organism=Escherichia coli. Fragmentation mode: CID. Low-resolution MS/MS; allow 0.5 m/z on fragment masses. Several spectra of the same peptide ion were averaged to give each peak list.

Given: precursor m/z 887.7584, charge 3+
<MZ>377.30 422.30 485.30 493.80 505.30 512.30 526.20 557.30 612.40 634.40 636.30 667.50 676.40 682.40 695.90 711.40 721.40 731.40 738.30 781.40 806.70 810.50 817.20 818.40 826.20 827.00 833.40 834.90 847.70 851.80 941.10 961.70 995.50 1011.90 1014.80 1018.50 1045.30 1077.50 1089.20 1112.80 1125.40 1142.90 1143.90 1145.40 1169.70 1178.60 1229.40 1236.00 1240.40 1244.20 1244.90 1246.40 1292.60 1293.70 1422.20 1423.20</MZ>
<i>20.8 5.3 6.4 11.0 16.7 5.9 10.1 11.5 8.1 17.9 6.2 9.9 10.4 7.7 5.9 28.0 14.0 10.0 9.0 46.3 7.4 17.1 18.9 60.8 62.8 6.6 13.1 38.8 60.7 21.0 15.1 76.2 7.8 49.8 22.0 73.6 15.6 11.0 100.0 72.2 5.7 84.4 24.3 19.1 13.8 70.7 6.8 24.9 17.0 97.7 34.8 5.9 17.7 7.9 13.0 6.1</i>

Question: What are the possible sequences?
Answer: DGAQLAALRPEVAEQTETM(+15.99)EQAMR, 99%

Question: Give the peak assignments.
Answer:
y3: 377.30
b5: 485.30
y4: 505.30
y5: 634.40
b14++: 711.40
y6: 781.40
b16-H2O++: 817.20
b16++: 826.20
y14++: 834.90
b18++: 941.10
y16++: 961.70
b19++: 1014.80
y19++: 1089.20
y9: 1112.80
b21++: 1142.90
b22-H2O++: 1169.70
b22++: 1178.60
y10: 1240.40
b23++: 1244.20
b13: 1292.60
b13 isotope: 1293.70